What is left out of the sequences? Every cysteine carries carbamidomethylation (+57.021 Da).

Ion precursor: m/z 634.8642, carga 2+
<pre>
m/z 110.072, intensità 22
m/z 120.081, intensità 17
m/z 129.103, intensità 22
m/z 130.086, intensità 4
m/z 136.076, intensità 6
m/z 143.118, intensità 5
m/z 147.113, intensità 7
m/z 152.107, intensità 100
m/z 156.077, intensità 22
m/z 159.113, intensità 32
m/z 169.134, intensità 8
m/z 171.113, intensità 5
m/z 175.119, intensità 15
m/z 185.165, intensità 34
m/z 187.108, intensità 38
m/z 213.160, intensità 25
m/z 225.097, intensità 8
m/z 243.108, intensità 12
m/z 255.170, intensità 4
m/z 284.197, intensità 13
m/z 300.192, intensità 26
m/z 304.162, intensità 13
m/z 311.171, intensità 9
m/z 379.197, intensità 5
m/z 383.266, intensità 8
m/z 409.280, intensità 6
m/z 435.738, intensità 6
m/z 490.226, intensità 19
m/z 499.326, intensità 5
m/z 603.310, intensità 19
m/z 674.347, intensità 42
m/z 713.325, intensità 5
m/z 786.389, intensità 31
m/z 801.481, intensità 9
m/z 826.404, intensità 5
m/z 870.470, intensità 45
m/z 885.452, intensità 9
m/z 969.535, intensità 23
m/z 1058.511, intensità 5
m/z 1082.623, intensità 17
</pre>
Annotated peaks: y1 = 175.12, y2 = 304.16, y4 = 490.23, y5 = 603.31, y6 = 674.35, y7 = 870.47, y7²⁺ = 435.74, y8 = 969.54, y9 = 1082.62, b2 = 187.11, b3 = 300.19, a2 = 159.11, int. LG-CO = 143.12, int. LG = 171.11, int. VL-CO = 185.17, int. VL = 213.16, int. LVK[Crotonyl] = 409.28
Sequence: SVLVK[Crotonyl]ALGEER (confidence 99%)
Share of listed intensity explained: 52% | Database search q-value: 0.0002 | Protein: Flagellar motor switch protein FliG (fliG, P0ABZ3) | Protein positions: 79-89 | Precursor neutral mass: 1267.714 Da | Order taken from the database: S1-V2, G8-E9

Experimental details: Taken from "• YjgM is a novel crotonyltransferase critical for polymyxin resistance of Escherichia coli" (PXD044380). Species of origin: Escherichia coli. The proteins underwent trypsin digestion. Run on Q Exactive, fragmented with HCD.